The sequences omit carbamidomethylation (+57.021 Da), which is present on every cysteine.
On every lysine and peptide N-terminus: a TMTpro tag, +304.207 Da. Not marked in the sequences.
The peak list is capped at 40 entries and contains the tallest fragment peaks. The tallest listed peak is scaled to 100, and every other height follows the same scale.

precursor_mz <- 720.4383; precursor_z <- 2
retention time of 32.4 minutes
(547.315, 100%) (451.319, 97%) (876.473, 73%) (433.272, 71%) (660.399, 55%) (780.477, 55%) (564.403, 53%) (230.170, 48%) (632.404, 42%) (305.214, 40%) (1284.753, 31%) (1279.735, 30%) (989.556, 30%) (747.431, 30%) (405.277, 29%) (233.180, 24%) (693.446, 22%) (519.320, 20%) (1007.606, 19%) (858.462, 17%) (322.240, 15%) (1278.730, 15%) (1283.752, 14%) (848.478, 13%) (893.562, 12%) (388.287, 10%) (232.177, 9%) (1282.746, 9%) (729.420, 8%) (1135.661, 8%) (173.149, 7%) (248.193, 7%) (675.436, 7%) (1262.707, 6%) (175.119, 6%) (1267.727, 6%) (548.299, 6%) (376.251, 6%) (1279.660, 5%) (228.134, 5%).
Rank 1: QNISEIK (99%)
PTMs: only the fixed ones; Formula: C51[13C]14H112N12[15N]4O19; Calculated mass: 1438.8641 Da; Matched intensity: 75%; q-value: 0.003; Precursor neutral mass: 1438.862 Da; Residues the ladder does not order: none
Peaks accounted for:
NI internal 228.134
whole tag 305.214
a1 405.277
b1 433.272
y1 451.319
a2 519.320
b2 547.315
y2 564.403
a3 632.404
b3 660.399
y3-H2O 675.436
y3 693.446
b4-H2O 729.420
b4 747.431
y4 780.477
a5 848.478
b5-H2O 858.462
b5 876.473
y5 893.562
b6 989.556
y6 1007.606

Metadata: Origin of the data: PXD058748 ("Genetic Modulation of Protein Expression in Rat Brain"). Taxon: Rattus norvegicus. Recorded for this sample: material: whole brain. Protease: trypsin. Run on Orbitrap Fusion, fragmented with HCD.